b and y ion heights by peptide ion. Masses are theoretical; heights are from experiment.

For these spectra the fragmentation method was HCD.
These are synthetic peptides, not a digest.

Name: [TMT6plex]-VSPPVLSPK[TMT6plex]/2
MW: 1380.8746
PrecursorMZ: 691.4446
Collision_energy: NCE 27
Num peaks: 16
329.239 80 b1
376.276 6 y1
416.271 100 b2
435.287 3 y6^2
473.328 66 y2
483.813 73 y7^2
513.323 2 b3
527.329 11 y8^2
560.361 38 y3
673.445 22 y4
709.445 15 b5
822.529 19 b6
869.566 12 y6
909.561 29 b7
966.619 63 y7
1053.651 48 y8

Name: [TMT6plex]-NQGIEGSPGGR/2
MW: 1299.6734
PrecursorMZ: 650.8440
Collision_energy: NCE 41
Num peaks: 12
175.119 100 y1
344.213 82 b1
386.215 78 y4
472.272 46 b2
529.293 84 b3
530.268 94 y6
659.311 19 y7
771.420 46 b5
828.441 38 b6
829.416 64 y9
915.473 44 b7
957.475 32 y10

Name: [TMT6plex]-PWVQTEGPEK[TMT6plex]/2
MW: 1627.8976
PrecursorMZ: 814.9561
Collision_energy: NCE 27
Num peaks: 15
376.276 69 y1
513.302 68 b2
602.371 28 y3
612.371 73 b3
659.393 100 y4
740.429 50 b4
788.435 24 y5
841.477 22 b5
889.483 46 y6
970.520 47 b6
1017.541 37 y7
1027.541 13 b7
1116.610 19 y8
1253.636 16 b9
1302.689 12 y9

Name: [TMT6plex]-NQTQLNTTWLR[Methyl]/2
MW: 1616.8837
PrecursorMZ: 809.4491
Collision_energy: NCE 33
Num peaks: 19
189.135 100 y1
344.213 61 b1
472.272 41 b2
488.298 7 y3
573.319 26 b3
589.346 11 y4
690.393 11 y5
701.378 38 b4
804.436 18 y6
814.462 40 b5
917.520 25 y7
928.505 25 b6
1029.553 24 b7
1045.579 28 y8
1130.600 37 b8
1146.627 40 y9
1274.685 32 y10
1316.680 19 b9
1429.764 22 b10

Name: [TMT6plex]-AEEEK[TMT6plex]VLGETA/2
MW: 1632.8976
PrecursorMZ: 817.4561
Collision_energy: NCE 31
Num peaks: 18
191.103 4 y2
301.207 13 b1
430.250 13 b2
490.251 3 y5
523.300 26 b5^2
559.292 12 b3
572.834 52 b6^2
629.376 83 b7^2
657.887 30 b8^2
688.335 15 b4
722.408 100 b9^2
772.932 52 b10^2
946.577 12 y7
1075.620 12 y8
1144.661 6 b6
1204.662 11 y9
1257.745 4 b7
1333.705 13 y10

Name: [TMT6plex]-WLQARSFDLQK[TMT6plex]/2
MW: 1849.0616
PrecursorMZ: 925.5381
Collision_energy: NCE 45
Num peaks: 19
376.276 38 y1
416.250 100 b1
504.334 14 y2
529.334 57 b2
617.333 3 b8^2
617.418 20 y3
657.392 60 b3
728.429 23 b4
732.445 5 y4
879.514 3 y5
884.530 7 b5
966.546 6 y6
971.562 2 b6
1118.631 5 b7
1233.658 45 b8
1321.743 2 y9
1346.742 3 b9
1434.827 1 y10
1474.800 2 b10

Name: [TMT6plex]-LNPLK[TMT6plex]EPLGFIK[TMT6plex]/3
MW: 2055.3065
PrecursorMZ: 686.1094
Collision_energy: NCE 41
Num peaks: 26
343.254 88 b1
376.276 96 y1
452.297 3 y6^2
457.297 100 b2
489.360 41 y2
512.850 37 b5^2
554.350 11 b3
577.371 63 b6^2
625.897 16 b7^2
636.428 16 y3
667.434 16 b4
682.439 20 b8^2
693.450 51 y4
695.447 11 y8^2
710.950 17 b9^2
751.989 3 y9^2
784.484 12 b10^2
800.516 28 y10^2
806.534 11 y5
841.026 4 b11^2
857.537 12 y11^2
903.586 61 y6
1024.692 3 b5
1032.629 12 y7
1153.734 4 b6
1389.887 1 y8

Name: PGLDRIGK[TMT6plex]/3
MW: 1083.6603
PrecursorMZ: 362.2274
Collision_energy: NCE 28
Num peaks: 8
155.081 3 b2
270.150 1 b5^2
351.745 7 y4^2
409.258 4 y5^2
433.297 4 y2
465.800 14 y6^2
494.311 100 y7^2
546.381 2 y3

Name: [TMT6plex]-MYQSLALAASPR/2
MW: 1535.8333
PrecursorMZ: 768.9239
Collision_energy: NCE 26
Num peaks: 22
175.119 27 y1
272.172 28 y2
359.204 21 y3
361.211 85 b1
430.241 19 y4
501.278 21 y5
524.274 45 b2
614.362 16 y6
652.333 37 b3
685.399 33 y7
739.365 24 b4
798.483 17 y8
852.449 33 b5
885.515 40 y9
923.486 43 b6
1013.574 38 y10
1036.570 35 b7
1107.607 37 b8
1176.637 100 y11
1178.644 48 b9
1265.676 32 b10
1362.729 19 b11